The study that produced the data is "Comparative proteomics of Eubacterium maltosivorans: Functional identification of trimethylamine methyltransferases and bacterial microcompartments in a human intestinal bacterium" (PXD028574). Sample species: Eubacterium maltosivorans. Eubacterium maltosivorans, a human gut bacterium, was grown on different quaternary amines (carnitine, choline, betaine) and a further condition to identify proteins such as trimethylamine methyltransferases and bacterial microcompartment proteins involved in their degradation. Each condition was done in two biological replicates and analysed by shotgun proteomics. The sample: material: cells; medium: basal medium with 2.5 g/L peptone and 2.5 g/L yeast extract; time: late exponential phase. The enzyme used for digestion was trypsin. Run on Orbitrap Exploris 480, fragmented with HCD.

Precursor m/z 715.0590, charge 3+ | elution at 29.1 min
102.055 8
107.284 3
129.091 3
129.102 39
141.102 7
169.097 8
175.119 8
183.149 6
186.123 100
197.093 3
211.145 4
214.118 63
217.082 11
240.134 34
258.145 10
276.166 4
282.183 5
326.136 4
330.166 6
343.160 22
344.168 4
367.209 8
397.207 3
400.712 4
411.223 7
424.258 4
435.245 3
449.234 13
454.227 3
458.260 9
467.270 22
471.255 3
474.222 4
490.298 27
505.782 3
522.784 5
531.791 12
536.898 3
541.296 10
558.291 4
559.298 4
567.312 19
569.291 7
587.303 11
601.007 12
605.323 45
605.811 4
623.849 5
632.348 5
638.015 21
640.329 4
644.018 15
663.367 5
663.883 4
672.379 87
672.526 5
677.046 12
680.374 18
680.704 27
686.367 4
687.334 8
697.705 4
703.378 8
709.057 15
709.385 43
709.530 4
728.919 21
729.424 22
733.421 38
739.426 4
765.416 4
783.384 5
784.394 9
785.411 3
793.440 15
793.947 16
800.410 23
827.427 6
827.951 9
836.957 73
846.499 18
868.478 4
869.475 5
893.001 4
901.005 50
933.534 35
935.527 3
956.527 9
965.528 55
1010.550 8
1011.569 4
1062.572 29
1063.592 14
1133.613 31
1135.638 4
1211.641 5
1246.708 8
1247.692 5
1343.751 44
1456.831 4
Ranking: {"NVEKSELPLAESLKDTITR": "very high"}
Modified residues: none | Chemical formula: C92H159N25O33 | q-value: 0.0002 | Species: Eubacterium maltosivorans | Neutral mass: 2142.155 Da
Interpreted peaks: {"E immonium": 102.06, "y1+": 175.12, "internal LP-CO": 183.15, "a2+": 186.12, "b2-NH3+": 197.09, "internal LP": 211.15, "b2+": 214.12, "internal SE": 217.08, "internal EK-H2O": 240.13, "internal EK": 258.15, "y2+": 276.17, "internal PLA": 282.18, "b3-NH3+": 326.14, "internal SEL": 330.17, "b3+": 343.16, "b6++": 344.17, "y6++": 367.21, "b7++": 400.71, "internal PLAE": 411.22, "b8++": 449.23, "b4-NH3+": 454.23, "y8-H2O++": 458.26, "y8++": 467.27, "b4+": 471.26, "y4+": 490.30, "b9++": 505.78, "y9-H2O++": 522.78, "y9++": 531.79, "b10++": 541.30, "b5+": 558.29, "y10++": 567.31, "y16+++": 601.01, "y5+": 605.32, "b11++": 605.81, "y11++": 623.85, "b12-H2O++": 640.33, "y17+++": 644.02, "y12-H2O++": 663.37, "y12++": 672.38, "y18+++": 677.05, "b6+": 687.33, "precursor-H2O+++": 709.06, "precursor-NH3+++": 709.39, "y13++": 728.92, "y13++ M+1": 729.42, "y6+": 733.42, "b7-NH3+": 783.38, "y14++": 793.44, "y14++ M+1": 793.95, "b7+": 800.41, "b15++": 827.43, "y15-H2O++": 827.95, "y15++": 836.96, "y7+": 846.50, "y16++": 901.01, "y8+": 933.53, "y17-H2O++": 956.53, "y17++": 965.53, "b9+": 1010.55, "y9+": 1062.57, "y10+": 1133.61, "y11+": 1246.71, "y12+": 1343.75, "y13+": 1456.83}